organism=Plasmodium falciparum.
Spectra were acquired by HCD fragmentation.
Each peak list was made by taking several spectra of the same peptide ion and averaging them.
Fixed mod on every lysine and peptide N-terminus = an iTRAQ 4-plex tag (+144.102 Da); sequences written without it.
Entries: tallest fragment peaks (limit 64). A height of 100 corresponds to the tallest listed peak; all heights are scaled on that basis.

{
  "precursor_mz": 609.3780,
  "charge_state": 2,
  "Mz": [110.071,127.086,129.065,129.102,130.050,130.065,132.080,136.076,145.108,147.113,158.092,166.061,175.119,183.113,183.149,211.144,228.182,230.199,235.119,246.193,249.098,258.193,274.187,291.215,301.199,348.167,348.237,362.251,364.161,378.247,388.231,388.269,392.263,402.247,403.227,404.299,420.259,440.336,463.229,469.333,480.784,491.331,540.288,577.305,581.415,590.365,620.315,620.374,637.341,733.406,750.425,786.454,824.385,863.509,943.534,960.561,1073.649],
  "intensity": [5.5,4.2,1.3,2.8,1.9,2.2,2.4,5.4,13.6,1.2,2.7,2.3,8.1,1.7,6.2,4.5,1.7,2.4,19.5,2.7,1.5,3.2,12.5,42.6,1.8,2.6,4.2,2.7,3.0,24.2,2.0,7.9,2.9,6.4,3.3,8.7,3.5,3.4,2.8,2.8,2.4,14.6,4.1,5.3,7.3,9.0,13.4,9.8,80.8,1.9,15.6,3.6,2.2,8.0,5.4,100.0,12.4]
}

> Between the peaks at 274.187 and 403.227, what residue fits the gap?
The distance between the peaks is 129.040, which fits the residue mass of glutamate (E), 129.043.

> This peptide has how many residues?
9 residues long.

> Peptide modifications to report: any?
No.

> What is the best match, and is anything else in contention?
LPLLPHEVR, probability 0.99

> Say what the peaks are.
y8: 960.561
y5: 637.341
internal PH: 235.119
y6: 750.425
whole tag: 145.108
y5-NH3: 620.315
y2: 274.187
y1: 175.119
y7: 863.509
b4: 581.415
internal PL-CO: 183.149
imm(H): 110.071
y8-NH3: 943.534
internal PL: 211.144
y4: 540.288
a3: 440.336
y3: 403.227
b1: 258.193
internal PHE: 364.161
internal PHEV: 463.229
y1-NH3: 158.092
y8++: 480.784
a1: 230.199

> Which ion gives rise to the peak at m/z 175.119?
At m/z 175.119: y1, corresponding to the last residue (R), charge 1+.

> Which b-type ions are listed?
b1 and b4.